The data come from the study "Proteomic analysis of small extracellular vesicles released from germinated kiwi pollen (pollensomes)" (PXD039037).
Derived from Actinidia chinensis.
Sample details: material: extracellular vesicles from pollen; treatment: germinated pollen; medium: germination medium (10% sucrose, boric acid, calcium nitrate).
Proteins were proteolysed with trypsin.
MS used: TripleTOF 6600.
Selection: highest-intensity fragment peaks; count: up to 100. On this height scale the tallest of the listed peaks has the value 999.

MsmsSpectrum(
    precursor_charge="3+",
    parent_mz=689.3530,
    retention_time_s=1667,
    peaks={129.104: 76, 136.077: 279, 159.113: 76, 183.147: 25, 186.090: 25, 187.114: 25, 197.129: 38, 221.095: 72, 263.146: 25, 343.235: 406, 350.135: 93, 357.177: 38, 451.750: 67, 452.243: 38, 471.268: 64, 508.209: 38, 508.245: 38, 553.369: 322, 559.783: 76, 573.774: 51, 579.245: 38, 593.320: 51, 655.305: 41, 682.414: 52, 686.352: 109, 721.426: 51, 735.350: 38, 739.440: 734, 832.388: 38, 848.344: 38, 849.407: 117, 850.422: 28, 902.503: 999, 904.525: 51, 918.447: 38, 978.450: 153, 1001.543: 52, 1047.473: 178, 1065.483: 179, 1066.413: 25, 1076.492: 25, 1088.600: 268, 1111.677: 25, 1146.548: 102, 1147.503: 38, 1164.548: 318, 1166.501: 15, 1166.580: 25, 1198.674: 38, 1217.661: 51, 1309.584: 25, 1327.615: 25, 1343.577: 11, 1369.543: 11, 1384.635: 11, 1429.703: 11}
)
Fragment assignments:
343.235 y3
553.369 y5
682.414 y6
739.440 y7
902.503 y8
451.750 y8++
1088.600 y10
686.352 b7
849.407 b8
978.450 b9
1065.483 b10
1164.548 b11
1327.615 b12
1384.635 b13
129.104 y1-H2O
721.426 y7-H2O
832.388 b8-NH3
1047.473 b10-H2O
1146.548 b11-H2O
573.774 b11-H2O++
655.305 b12-H2O++
197.129 PV internal
350.135 YGE internal
136.077 immonium Y
Best match: AKAEATNYESVYGEPIPVK
How sure: 99%
Mods: none | Formula: C93H144N22O31 | Monoisotopic mass: 2065.0368 Da | Precursor mass error: +0.2 ppm | Intensity explained: 80% | Neutral mass: 2065.037 Da